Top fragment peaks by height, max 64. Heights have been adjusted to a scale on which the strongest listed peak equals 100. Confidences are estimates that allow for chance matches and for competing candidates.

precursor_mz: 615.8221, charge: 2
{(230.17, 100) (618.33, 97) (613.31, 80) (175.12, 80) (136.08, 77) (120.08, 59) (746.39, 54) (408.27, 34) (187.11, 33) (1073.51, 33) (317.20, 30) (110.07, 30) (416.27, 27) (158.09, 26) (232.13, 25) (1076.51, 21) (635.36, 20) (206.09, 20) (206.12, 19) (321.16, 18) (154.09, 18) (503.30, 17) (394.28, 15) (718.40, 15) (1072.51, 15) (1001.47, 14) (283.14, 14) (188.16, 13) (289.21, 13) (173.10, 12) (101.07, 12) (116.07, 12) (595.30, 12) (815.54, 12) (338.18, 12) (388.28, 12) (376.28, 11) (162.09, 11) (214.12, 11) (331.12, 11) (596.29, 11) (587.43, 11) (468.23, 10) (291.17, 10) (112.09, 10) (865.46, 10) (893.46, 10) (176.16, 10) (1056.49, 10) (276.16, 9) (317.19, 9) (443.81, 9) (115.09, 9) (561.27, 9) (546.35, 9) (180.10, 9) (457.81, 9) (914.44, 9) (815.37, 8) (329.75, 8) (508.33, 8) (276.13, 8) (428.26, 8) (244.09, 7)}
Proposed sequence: [TMT6plex]-SVSDQFYR
How sure: 99%
Alternative assignments: none close
Mods: a TMT 6/10/11-plex tag on the N-terminus
Mass error: +4.3 ppm
Explained intensity: 64%
Source protein: Eukaryotic translation initiation factor 5 (Eif5, P59325)
Taxon: Mus musculus
Measured neutral mass: 1229.630 Da
Residues whose order the peaks leave open: none
Ions assigned:
m/z 101.07: immonium Q
m/z 112.09: immonium R-NH3
m/z 120.08: immonium F
m/z 136.08: immonium Y
m/z 158.09: y1-NH3
m/z 175.12: y1
m/z 187.11: int(VS)
m/z 230.17: intact tag
m/z 244.09: int(DQ)
m/z 276.13: int(QF)
m/z 289.21: a1
m/z 317.20: b1
m/z 321.16: y2-NH3
m/z 331.12: int(SDQ)
m/z 338.18: y2
m/z 388.28: a2
m/z 416.27: b2
m/z 468.23: y3-NH3
m/z 503.30: b3
m/z 595.30: y4-H2O
m/z 596.29: y4-NH3
m/z 613.31: y4
m/z 618.33: b4
m/z 718.40: a5
m/z 746.39: b5
m/z 815.37: y6
m/z 865.46: a6
m/z 893.46: b6
m/z 914.44: y7

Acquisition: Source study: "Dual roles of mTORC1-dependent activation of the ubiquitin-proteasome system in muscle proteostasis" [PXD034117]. The analysed material came from Mus musculus. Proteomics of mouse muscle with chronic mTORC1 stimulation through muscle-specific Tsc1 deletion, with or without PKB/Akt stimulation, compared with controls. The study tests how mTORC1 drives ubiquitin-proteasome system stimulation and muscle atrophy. Conditions of this sample: material: skeletal muscle. Proteins were cut into peptides with trypsin. The instrument in this experiment was Q Exactive HF.